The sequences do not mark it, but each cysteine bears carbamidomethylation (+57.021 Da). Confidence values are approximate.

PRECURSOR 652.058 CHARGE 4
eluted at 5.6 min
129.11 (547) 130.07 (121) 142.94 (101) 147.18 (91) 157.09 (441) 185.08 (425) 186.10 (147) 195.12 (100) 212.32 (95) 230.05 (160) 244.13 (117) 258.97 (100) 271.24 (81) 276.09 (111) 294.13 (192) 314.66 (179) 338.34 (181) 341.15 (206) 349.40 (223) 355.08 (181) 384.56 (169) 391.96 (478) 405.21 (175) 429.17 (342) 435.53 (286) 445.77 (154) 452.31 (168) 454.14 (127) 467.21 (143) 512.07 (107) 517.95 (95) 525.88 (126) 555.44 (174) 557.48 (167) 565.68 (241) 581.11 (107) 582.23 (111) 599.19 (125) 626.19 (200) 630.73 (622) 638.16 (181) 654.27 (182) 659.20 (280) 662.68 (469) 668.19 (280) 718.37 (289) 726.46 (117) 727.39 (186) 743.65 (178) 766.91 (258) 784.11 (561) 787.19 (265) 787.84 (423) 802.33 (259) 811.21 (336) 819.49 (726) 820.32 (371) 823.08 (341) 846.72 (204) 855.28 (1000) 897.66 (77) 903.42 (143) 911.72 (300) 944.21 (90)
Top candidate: SPEDKVQIAANEETQEREEQM[Oxidation]K, probability 99%
Modified residues: oxidation on M21; Calculated mass: 2604.1973 Da; Backbone bonds with an ion: 8 of 21; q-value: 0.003; Residues the ladder does not order: S1-P2, E3-D4, K5-Q7, N11-Q20
Ion assignments:
- 147.18: y1 +K
- 294.13: y2 +M[Oxidation]
- 784.11: y12++
- 819.49: y13++ +A
- 855.28: y14++ +A
- 911.72: y15++ +I
- 185.08: b2 +SP
- 429.17: b4 +ED
- 897.66: b8
- 129.11: y1-H2O
- 405.21: y3-NH3
- 157.09: a2
- 276.09: y2-H2O or y4++

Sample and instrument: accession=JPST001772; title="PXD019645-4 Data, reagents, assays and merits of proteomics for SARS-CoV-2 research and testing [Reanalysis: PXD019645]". The proteins underwent trypsin digestion. The mass spectrometer used for acquisition was Orbitrap Fusion Lumos. The fragment scans are low resolution (about ±0.5 m/z).